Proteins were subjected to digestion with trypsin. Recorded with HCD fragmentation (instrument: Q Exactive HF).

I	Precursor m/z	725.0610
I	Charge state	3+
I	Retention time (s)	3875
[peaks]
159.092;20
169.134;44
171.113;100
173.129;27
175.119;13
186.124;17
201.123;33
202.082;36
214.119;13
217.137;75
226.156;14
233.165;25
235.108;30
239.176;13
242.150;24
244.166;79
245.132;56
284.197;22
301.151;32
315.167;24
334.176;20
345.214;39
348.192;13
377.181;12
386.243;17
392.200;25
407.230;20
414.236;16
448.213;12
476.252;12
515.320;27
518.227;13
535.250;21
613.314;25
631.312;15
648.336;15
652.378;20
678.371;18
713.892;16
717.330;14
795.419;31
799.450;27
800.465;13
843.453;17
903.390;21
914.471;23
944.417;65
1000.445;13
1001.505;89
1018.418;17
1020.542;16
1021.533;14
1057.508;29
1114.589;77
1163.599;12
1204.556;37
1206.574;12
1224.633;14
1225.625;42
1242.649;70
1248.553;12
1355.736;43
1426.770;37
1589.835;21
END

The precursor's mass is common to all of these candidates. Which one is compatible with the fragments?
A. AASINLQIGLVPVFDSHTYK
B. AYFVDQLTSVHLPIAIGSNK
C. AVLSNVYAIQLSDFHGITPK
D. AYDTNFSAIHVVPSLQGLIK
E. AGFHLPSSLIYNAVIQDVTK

C
Count the b and y ions that match: 0 for A, 3 for B, 17 for C, 1 for D and 0 for E.

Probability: 0.99
Identified fragments: 244.166 is y2+; 345.214 is y3+; 515.320 is y5+; 652.378 is y6+; 799.450 is y7+; 914.471 is y8+; 1001.505 is y9+; 1114.589 is y10+; 1242.649 is y11+; 1355.736 is y12+; 678.371 is y12++; 1426.770 is y13+; 713.892 is y13++; 1589.835 is y14+; 795.419 is y14++; 171.113 is b2+; 284.197 is b3+; 226.156 is y2-H2O+; 1224.633 is y11-H2O+; 1225.625 is y11-NH3+; 613.314 is y11-NH3++; 173.129 is internal LS-CO; 186.124 is internal NV-CO; 201.123 is internal LS; 202.082 is internal SN; 214.119 is internal NV; 235.108 is internal YA; 242.150 is internal IQ; 301.151 is internal SNV; 315.167 is internal LSN; 334.176 is internal VYA; 348.192 is internal YAI; 377.181 is internal NVY; 414.236 is internal VLSN; 476.252 is internal YAIQ